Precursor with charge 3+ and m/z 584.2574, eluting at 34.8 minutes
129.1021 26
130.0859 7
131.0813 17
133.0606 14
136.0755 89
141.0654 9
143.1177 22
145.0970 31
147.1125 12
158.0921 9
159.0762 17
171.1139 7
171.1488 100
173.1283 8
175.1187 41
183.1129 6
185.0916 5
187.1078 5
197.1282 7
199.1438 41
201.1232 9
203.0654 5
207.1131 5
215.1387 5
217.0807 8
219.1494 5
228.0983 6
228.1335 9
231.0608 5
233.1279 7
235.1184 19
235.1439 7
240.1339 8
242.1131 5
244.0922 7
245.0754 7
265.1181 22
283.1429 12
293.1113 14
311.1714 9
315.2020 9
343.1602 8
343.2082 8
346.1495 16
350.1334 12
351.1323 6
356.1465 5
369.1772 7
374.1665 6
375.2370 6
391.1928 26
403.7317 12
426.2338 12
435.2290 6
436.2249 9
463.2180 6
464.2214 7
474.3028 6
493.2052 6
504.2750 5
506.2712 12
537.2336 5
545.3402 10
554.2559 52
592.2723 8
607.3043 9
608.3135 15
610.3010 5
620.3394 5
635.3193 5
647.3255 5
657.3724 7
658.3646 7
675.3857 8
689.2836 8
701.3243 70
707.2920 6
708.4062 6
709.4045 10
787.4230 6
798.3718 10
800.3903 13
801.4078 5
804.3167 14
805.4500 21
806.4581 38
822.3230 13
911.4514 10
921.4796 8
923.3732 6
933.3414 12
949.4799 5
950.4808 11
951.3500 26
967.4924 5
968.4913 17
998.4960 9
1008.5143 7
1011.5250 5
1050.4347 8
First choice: HPEEVDDEVFYSER (confidence 0.99)
Molecular formula: C76H107N19O29
Calculated monoisotopic mass: 1749.7482 Da
Precursor error: +1.2 ppm
From protein: ornithine carbamoyltransferase (PHATRDRAFT_30514, B7GBF1)
Protein positions: 312-325
Organism: Phaeodactylum tricornutum
Order not shown by the fragments: H1-P2, S12-E13
Marked peaks: 175.12 y1, 391.19 y3, 554.26 y4, 701.32 y5, 800.39 y6, 235.12 b2, 493.21 b4, 592.27 b5, 707.29 b6, 822.32 b7, 1050.43 b9, 158.09 y1-NH3, 374.17 y3-NH3, 537.23 y4-NH3, 346.15 b3-H2O, 689.28 b6-H2O, 804.32 b7-H2O, 356.15 PEE internal, 136.08 imm. Y

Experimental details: Organism of origin: Phaeodactylum tricornutum. Sample conditions: material: cells. Proteins were proteolysed with trypsin. Data were collected on Q Exactive Plus.